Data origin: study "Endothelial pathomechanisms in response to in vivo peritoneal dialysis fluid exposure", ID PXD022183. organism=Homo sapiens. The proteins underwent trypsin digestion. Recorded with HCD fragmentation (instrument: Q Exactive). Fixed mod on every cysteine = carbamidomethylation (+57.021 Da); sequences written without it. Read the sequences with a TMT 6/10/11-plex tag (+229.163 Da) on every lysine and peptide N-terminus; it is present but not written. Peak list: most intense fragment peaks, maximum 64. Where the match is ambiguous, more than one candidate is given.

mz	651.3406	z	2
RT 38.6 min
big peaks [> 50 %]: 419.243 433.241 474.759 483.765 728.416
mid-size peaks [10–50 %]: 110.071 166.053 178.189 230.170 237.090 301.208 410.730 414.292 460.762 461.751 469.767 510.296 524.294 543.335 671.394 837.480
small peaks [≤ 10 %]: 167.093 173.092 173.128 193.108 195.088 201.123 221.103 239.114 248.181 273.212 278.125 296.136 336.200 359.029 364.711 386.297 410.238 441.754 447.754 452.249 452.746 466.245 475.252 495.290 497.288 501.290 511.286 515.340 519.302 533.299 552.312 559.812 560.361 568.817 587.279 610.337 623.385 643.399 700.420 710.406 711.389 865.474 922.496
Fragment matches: imm H 110.071, y1+ 166.053, int GH-CO 167.093, y2-CH4SO+ 173.092, int TV-CO 173.128, int GH 195.088, int TV 201.123, int HT-H2O 221.103, tag ion 230.170, y2+ 237.090, int HT 239.114, a1+ 273.212, int GHT-H2O 278.125, int GHT 296.136, b1+ 301.208, a2+ 386.297, b2+ 414.292, b6++ 433.241, b7-H2O++ 474.759, b7-NH3++ 475.252, b7++ 483.765, a3+ 515.340, b8-H2O++ 524.294, b8++ 533.299, b3+ 543.335, b9-H2O++ 559.812, b9++ 568.817, a4+ 643.399, b4+ 671.394, a5+ 700.420, b5-H2O+ 710.406, b5-NH3+ 711.389, b5+ 728.416, a6+ 837.480, b6+ 865.474
Peptide call: ALEQGHTVAM[+15.9949] [very high, 99%]
Mods: oxidation on M10
Intensity explained: 64%
Protein: Perilipin-1 (PLIN1, O60240)
Position in protein: 240-249
Taxon: Homo sapiens
Cleavage: one end was not made by the enzyme
Residues the ladder does not order: none